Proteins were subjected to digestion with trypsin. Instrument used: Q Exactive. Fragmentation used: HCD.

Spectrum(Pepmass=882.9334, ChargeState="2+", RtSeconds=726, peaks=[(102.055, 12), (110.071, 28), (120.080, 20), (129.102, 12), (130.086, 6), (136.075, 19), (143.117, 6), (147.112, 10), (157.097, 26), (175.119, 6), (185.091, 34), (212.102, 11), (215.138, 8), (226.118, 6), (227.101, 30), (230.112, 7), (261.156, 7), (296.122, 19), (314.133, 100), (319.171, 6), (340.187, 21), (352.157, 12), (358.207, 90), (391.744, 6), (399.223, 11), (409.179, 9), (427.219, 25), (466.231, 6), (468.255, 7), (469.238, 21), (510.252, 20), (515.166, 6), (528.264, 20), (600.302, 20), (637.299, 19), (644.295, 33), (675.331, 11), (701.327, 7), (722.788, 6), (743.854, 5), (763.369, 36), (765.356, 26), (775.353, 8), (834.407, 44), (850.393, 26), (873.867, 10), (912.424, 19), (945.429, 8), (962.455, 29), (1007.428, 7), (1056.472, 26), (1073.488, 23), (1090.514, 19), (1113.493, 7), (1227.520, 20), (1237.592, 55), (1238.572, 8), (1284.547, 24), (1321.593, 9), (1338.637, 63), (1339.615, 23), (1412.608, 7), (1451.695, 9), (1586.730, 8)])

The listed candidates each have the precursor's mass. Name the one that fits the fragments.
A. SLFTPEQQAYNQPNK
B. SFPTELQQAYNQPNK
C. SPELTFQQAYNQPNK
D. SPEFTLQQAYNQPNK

Select C (SPELTFQQAYNQPNK).

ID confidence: confident, 99%
Interpreted peaks: y1 +K (147.112), y2 +N (261.156), y3 +P (358.207), y5 +NQ (600.302), y6 +Y (763.369), y7 +A (834.407), y8 +Q (962.455), y9 +Q (1090.514), y10 +F (1237.592), y11 +T (1338.637), b2 +SP (185.091), b3 +E (314.133), b4 +L (427.219), b5 +T (528.264), b6 +F (675.331), y1-H2O (129.102), y1-NH3 (130.086), y4-H2O (468.255), y4-NH3 (469.238), y8-NH3 (945.429), y9-NH3 (1073.488), b3-H2O (296.122), b5-H2O (510.252), a2 (157.097), a4 (399.223), int. PN (212.102), int. LT (215.138), int. QP (226.118), int. PE (227.101), int. PEL (340.187), imm E (102.055), imm F (120.080), imm Y (136.075)